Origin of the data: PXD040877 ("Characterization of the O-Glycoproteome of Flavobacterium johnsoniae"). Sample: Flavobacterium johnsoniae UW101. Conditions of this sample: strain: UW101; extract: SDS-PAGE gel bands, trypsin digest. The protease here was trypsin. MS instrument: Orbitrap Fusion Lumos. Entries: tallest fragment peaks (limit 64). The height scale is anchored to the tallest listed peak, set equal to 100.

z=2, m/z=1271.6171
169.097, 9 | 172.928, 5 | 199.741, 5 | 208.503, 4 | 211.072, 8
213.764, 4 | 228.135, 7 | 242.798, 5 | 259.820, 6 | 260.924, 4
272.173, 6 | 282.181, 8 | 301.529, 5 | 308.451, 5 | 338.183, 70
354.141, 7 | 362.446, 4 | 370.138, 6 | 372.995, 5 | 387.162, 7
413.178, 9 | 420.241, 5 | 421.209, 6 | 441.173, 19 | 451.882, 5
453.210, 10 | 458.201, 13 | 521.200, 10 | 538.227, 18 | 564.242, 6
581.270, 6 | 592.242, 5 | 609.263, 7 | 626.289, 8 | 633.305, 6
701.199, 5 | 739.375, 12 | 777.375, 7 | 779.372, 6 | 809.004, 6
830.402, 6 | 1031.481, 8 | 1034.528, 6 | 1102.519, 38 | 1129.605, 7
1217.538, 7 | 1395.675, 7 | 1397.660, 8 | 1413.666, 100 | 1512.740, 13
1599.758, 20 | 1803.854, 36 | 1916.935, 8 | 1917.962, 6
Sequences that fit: {"ASANNPAIGFSVPVDASNTYIDYR": "very high, 99%"}
Mods: none; Molecular formula: C112H168N30O38; Theoretical neutral mass: 2541.2136 Da; Mass error: +2.4 ppm; Explained intensity: 68%; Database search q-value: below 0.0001; Protein match: Hypothetical lipoprotein (Fjoh_1169, A5FKR1); Residues: 85-108; Organism: Flavobacterium johnsoniae; Order not shown by the fragments: A1-N5, P6-A7, G9-F10, P13-V14, S17-N18, T19-I21, Y23-R24
Ion assignments:
int PA: 169.097
int PAI: 282.181
y2: 338.183
int SANN: 387.162
b5-NH3: 441.173
y3: 453.210
b5: 458.201
b6-NH3: 538.227
b7-NH3: 609.263
b7: 626.289
b8: 739.375
b9-NH3: 779.372
y6: 830.402
y8: 1031.481
y9: 1102.519
y10: 1217.538
y12: 1413.666
y13: 1512.740
y14: 1599.758
y16: 1803.854
y17: 1916.935